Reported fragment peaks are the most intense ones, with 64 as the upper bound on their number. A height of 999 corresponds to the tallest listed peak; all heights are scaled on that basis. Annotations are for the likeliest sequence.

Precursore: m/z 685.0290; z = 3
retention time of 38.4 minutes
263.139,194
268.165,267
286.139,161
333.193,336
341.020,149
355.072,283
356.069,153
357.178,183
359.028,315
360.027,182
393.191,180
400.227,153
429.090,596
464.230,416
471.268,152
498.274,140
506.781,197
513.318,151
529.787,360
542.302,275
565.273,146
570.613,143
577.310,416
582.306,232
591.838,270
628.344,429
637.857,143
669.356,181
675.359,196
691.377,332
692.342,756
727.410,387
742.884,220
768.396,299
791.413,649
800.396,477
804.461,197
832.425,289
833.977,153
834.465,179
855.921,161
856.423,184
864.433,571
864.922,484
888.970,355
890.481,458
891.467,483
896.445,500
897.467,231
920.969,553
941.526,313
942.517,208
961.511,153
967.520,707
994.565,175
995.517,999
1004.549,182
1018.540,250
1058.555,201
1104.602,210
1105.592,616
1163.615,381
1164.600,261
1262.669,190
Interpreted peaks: nothing assigned
Shortlist: unidentified

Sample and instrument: Organism(s): Myxococcus xanthus. Conditions of this sample: material: cells; treatment: biotin 100 µM and cephalexin 35 µg/ml; time: 4 h; medium: 1% CTT liquid medium; extract: streptavidin enrichment of biotinylated proteins, on-bead tryptic digest. Protease: trypsin. Instrument used: Orbitrap Exploris 480. Fragmentation used: HCD.